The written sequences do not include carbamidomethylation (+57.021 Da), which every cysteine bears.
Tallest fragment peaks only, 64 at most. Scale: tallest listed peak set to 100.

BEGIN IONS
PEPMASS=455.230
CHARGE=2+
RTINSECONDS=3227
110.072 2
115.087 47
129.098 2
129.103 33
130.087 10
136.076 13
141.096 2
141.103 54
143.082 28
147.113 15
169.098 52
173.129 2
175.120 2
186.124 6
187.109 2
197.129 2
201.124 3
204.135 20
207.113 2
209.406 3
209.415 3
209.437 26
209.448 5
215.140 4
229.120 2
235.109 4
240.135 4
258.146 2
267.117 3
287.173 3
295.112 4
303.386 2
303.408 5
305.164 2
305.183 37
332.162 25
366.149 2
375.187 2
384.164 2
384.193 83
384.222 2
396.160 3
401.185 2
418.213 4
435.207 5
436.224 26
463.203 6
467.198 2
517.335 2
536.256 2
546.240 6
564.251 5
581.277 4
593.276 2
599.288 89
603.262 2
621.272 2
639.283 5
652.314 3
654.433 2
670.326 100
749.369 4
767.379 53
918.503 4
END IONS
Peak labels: 115.087 [a2]; 129.103 [y1-H2O]; 130.087 [y1-NH3]; 136.076 [imm Y]; 141.103 [int(AP-CO)]; 143.082 [b2]; 147.113 [y1]; 169.098 [int(AP)]; 186.124 [y2-H2O]; 187.109 [y2-NH3]; 204.135 [y2]; 207.113 [int(AY-CO)]; 235.109 [int(AY)]; 240.135 [b3]; 267.117 [int(YM-CO)]; 287.173 [y3-H2O]; 295.112 [int(YM)]; 305.183 [y3]; 332.162 [int(PAY)]; 366.149 [int(AYM)]; 375.187 [y7-H2O^2]; 384.193 [y7^2]; 396.160 [int(YMT)]; 418.213 [y4-H2O]; 436.224 [y4]; 463.203 [int(PAYM)]; 467.198 [int(AYMT)]; 564.251 [int(PAYMT)]; 581.277 [y5-H2O]; 599.288 [y5]; 621.272 [int(PAYMTG)]; 652.314 [y6-H2O]; 670.326 [y6]; 749.369 [y7-H2O]; 767.379 [y7]
Call: AAPAYMTGK (prob. 99%)
Elemental formula: C40H64N10O12S; Calculated monoisotopic mass: 908.4426 Da; Share of listed intensity explained: 88%; Neutral mass: 908.445 Da

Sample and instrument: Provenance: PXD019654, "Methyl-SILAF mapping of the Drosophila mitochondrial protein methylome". The specimen is from Drosophila melanogaster. The protease used was trypsin. Fragmentation was done with HCD.